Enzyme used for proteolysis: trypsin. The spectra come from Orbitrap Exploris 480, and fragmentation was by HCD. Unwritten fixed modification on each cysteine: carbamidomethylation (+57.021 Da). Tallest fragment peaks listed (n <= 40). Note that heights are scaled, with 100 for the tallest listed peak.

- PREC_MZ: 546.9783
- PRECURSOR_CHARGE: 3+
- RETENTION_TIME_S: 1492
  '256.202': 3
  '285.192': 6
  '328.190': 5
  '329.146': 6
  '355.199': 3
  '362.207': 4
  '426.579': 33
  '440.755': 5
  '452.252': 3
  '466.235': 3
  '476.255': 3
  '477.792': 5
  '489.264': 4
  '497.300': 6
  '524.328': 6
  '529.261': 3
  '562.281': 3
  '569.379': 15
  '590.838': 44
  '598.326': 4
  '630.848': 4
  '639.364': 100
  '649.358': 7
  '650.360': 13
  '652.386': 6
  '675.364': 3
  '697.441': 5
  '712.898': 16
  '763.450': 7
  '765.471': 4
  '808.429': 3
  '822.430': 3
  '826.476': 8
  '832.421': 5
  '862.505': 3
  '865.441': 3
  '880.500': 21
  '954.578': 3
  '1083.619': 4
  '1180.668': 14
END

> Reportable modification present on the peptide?
No.

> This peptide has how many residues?
Residues: 14.

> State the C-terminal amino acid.
Arginine, symbol R.

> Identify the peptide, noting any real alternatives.
TLFPPEKEQPALLR
Estimated confidence: confident
Also possible: none found

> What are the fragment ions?
y5 569.379
y5 2+ 285.192
y6 697.441
y7 826.476
y8 954.578
y8 2+ 477.792
y9 1083.619
y10 1180.668
y10 2+ 590.838
y11 2+ 639.364
y11 3+ 426.579
y12 2+ 712.898
b3 362.207
y11-NH3 2+ 630.848
int(PEK) 355.199
int(PPEK) 452.252